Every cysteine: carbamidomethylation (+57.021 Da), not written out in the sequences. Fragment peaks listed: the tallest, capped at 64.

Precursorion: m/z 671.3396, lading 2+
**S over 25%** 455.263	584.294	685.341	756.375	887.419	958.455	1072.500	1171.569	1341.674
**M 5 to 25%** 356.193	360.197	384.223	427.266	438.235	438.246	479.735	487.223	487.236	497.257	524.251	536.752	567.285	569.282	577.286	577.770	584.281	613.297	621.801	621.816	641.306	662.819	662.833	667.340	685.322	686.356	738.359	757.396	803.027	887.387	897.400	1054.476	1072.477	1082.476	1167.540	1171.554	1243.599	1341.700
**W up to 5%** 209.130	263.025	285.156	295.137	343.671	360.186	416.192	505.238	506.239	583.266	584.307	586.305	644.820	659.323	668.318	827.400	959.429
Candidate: VAVNAMATSHANR, confident
Theoretical neutral mass: 1340.6619 Da; Mass error: +2.0 ppm; From protein: Aminopeptidase P family protein (D1632_08100, A0A3M7LA11); Measured neutral mass: 1340.665 Da; Order not shown by the fragments: A11-N12
What each peak is: internal AVN 285.156, internal AVNA 356.193, y_3 360.197, b_4 384.223, a_5 427.266, b_5-NH3 438.235, b_5 455.263, y_9^2+ 479.735, y_4 497.257, y_10^2+ 536.752, b_6-NH3 569.282, y_11-H2O^2+ 577.286, y_11-NH3^2+ 577.770, b_12^2+ 584.281, y_5 584.294, b_6 586.305, y_12-NH3^2+ 613.297, y_12^2+ 621.801, precursor-NH3^2+ 662.819, y_6-H2O 667.340, y_6-NH3 668.318, y_6 685.341, y_7-H2O 738.359, y_7 756.375, b_9-H2O 827.400, y_8 887.419, y_9 958.455, y_10-H2O 1054.476, y_10 1072.500, b_12 1167.540, y_11 1171.569, precursor 1341.674

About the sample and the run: Sample origin: Chryseobacterium nematophagum. Recorded for this sample: material: culture supernatant (secreted proteins); genotype: wild type; time: overnight culture; extract: TCA precipitation. Digestion was done with trypsin. Spectra from timsTOF HT.